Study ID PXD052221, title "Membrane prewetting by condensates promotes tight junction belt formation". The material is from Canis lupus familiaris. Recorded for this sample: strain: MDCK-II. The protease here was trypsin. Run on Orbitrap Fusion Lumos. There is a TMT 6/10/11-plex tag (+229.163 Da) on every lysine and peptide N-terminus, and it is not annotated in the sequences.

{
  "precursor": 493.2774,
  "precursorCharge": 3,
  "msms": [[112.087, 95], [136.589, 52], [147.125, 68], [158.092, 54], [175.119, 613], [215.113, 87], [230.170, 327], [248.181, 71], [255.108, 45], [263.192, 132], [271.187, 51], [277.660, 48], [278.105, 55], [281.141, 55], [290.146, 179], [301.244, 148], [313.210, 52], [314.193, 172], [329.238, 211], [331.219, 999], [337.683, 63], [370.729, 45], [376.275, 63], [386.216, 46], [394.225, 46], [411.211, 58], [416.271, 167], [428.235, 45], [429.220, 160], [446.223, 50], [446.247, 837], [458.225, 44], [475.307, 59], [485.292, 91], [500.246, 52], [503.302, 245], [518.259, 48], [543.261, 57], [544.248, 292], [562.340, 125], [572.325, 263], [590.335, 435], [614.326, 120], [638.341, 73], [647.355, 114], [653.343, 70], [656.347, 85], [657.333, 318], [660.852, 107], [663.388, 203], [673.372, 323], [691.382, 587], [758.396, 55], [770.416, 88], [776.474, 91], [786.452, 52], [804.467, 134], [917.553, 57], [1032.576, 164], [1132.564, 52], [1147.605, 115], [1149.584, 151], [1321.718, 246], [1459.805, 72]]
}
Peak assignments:
ion	m/z
y1	175.119
y2	331.219
y3	446.247
y4²⁺	281.141
y5²⁺	337.683
y6²⁺	394.225
y10	1149.584
b1	329.238
b2	416.271
b3	503.302
b4	590.335
b5	691.382
b6	804.467
b7	917.553
b8	1032.576
b9	1147.605
y1-NH3	158.092
y2-H2O	313.210
y2-NH3	314.193
y3-H2O	428.235
y3-NH3	429.220
y3-NH3²⁺	215.113
y4-H2O	543.261
y4-NH3	544.248
y5-H2O	656.347
y5-NH3	657.333
y6-NH3	770.416
y10-NH3	1132.564
b3-H2O	485.292
b4-H2O	572.325
b5-H2O	673.372
b6-H2O	786.452
a1	301.244
a3	475.307
a4	562.340
a5	663.388
a6	776.474
int. LDDR	500.246
imm. R-NH3	112.087
intact tag	230.170
Proposed peptide: VSSSTLLDDRR
Assignment confidence: 99%
Not ruled out: none close
Modified residues: only the fixed ones | Calculated mass: 1476.8099 Da | Bonds covered: 10 of 10 | Protein: General vesicular transport factor p115 (USO1, A0A8C0RKH7) | Protein positions: 30-40 | Neutral mass: 1476.810 Da | Order not shown by the fragments: none